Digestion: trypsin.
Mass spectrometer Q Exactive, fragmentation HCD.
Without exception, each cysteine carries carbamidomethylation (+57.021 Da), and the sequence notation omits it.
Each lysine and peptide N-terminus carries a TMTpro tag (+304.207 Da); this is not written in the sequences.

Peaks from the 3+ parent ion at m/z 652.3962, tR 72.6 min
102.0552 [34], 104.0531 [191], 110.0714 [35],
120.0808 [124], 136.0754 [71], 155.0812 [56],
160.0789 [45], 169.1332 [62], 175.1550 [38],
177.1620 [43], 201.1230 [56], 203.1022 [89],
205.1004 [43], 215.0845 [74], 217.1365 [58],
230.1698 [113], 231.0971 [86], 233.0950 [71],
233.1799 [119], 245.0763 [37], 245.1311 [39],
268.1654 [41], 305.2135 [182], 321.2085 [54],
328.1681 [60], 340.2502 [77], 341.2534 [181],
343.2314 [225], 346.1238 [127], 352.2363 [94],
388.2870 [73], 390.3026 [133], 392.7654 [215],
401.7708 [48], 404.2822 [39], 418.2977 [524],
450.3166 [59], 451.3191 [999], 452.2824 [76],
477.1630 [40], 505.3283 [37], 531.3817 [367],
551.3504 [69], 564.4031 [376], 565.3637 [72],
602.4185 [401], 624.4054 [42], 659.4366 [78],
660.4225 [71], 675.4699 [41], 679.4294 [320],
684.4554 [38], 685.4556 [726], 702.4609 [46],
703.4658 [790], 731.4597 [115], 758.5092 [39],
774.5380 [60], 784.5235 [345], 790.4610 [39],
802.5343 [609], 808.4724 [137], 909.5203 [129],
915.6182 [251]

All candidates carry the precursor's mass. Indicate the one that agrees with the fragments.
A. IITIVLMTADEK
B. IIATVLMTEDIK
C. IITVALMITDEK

B, which is IIATVLMTEDIK.

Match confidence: near certain
Fragment annotation: y1 at 451.32, b4 at 703.47, b4-H2O at 685.46, b5 at 802.53, b1 at 418.30, b3 at 602.42, y2 at 564.40, b2 at 531.38, b5-H2O at 784.52, y3 at 679.43, b6 at 915.62, M immonium at 104.05, cleaved tag at 305.21, y4 at 808.47, a1 at 390.30, y5 at 909.52, int TED at 346.12, int TE-CO at 203.10, int TE at 231.10, int MT-H2O at 215.08, int MT at 233.10, a5 at 774.54, int LM-CO at 217.14, int TV at 201.12, int MT-CO at 205.10, a4 at 675.47, int MTED at 477.16, y4-H2O at 790.46, int LM at 245.13, int ED at 245.08, E immonium at 102.06